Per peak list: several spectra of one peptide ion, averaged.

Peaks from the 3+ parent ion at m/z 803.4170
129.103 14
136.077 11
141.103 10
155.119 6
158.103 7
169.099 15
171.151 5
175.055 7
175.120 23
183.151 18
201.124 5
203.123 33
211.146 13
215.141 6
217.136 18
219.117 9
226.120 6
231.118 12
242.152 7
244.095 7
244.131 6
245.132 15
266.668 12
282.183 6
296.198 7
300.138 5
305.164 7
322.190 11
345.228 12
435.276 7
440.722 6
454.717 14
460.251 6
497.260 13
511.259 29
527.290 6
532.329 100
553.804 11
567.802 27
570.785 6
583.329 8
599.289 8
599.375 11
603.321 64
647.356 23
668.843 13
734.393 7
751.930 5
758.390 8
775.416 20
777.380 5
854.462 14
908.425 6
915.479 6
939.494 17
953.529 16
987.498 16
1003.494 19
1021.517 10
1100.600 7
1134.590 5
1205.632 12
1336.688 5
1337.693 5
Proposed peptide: MNLQHHFLIAM[Oxidation]PALQDPIFR, 55%; else MNLQHHFLIAMP[Oxidation]ALQDPIFR, 40%
The doubt is over which residue is modified.
From protein: UPF0301 protein YqgE (yqgE, P0A8W5)
Position in protein: 1-20
Protein's organism: Escherichia coli
Annotated peaks (top candidate):
  141.103 int. PA-CO
  169.099 int. PA
  175.120 y1
  183.151 int. PI-CO
  211.146 int. PI
  242.152 int. LQ
  244.095 int. QD
  266.668 y4^2+
  282.183 int. PAL
  305.164 y2-NH3
  322.190 y2
  435.276 y3
  454.717 b7^2+
  511.259 b8^2+
  532.329 y4
  567.802 b9^2+
  603.321 b10^2+
  647.356 y5
  758.390 y6-NH3
  775.416 y6
  908.425 b7
  987.498 b17^2+
  1003.494 b8-H2O
  1021.517 b8
  1134.590 b9
  1205.632 b10

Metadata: Sample origin: Escherichia coli. The method of fragmentation was HCD.